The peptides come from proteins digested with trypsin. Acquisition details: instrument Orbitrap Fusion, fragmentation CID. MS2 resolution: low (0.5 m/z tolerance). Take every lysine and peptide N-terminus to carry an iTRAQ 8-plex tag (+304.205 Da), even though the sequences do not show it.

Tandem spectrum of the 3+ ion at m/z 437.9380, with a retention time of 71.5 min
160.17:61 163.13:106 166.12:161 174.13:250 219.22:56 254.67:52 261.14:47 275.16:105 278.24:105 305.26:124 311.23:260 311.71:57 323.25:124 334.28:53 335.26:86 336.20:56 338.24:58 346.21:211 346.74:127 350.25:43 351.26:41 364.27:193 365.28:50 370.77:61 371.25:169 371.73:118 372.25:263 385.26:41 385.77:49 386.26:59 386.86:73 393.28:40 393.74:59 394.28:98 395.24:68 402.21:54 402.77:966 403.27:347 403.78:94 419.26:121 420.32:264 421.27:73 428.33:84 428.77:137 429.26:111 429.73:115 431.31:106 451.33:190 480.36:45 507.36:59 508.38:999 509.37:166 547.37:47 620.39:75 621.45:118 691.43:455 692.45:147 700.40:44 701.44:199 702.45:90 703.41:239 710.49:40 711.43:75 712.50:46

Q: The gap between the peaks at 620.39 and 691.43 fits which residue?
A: Observed 71.04, residue mass 71.04, matched to alanine (A).

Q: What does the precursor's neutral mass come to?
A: With 1.00728 as the proton mass, (m/z − 1.00728) × 3 = 1310.792 Da.

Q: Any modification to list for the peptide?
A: No modifications to list.

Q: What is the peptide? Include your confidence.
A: DSLALGK, 99%

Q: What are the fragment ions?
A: b4^2 (346.21), b5^2 (402.77), b1 (420.32), b1 13C (421.27), b6^2 (431.31), y1 (451.33), b2 (507.36), y2 (508.38), y2 13C (509.37), b3 (620.39), y3 (621.45), b4 (691.43)